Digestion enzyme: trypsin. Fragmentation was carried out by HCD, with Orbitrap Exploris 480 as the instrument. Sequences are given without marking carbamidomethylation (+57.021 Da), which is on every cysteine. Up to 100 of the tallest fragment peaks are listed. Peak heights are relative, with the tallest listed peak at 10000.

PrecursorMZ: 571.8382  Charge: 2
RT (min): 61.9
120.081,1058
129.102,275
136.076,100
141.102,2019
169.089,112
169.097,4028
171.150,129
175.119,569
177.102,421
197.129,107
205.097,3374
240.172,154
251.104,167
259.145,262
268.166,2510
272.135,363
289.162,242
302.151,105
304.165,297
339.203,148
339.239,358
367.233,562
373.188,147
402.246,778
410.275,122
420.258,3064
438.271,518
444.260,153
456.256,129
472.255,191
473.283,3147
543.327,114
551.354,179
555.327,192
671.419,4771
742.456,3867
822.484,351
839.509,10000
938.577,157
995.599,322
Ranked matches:
#1 FGVPAVVAINR: 0.99
Modified residues: none
Molecular formula: C53H87N15O13
Error: +0.9 ppm
Explained intensity: 95%
Bonds covered: 9 of 10
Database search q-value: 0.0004
Observed mass: 1141.662 Da
Order not shown by the fragments: none
Peak identities:
839.509  y8
671.419  y6
169.097  int PA
742.456  y7
205.097  b2
473.283  y4
420.258  y8^2+
268.166  int VPA
141.102  int PA-28
120.081  immonium F
402.246  y3
175.119  y1
367.233  int VPAV
438.271  int PAVVA
177.102  a2
272.135  y2-17
822.484  y8-17
995.599  y10
304.165  b3
289.162  y2
555.327  y5-17
472.255  b5
551.354  int PAVVAI
938.577  y9
444.260  a5
456.256  y4-17
197.129  int VP